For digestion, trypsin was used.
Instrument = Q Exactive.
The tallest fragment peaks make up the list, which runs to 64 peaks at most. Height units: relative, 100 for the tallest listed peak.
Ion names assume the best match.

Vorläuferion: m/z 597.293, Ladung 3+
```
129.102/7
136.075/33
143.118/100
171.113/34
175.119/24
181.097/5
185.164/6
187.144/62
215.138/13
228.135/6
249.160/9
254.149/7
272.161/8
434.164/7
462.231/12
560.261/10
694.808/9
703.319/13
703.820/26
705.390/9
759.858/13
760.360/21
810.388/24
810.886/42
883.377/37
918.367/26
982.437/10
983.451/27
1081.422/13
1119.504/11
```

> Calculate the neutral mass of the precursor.
By the relation M = (m/z − 1.00728) × 3, M is 1788.857 Da.

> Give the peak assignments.
136.08 imm. Y | 143.12 a2 | 171.11 b2 | 175.12 y1 | 181.10 y3^2+ | 187.14 int. IT-CO | 215.14 int. IT | 228.14 int. IN | 254.15 b3-H2O | 272.16 b3 | 462.23 y4 | 560.26 y9^2+ | 694.81 y12-NH3^2+ | 703.32 y12^2+ | 759.86 y13^2+ | 760.36 y13^2+ M+1 | 810.39 y14^2+ | 810.89 y14^2+ M+1 | 883.38 y7 | 982.44 y8 | 1119.50 y9

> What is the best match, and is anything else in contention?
{"GITINTAHVEYETADR": "near certain, 99%"}

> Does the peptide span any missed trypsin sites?
None were missed.

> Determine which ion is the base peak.
At m/z 143.118: a2, corresponding to the first 2 residues (GI), charge 1+, minus CO.

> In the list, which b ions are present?
b2 and b3.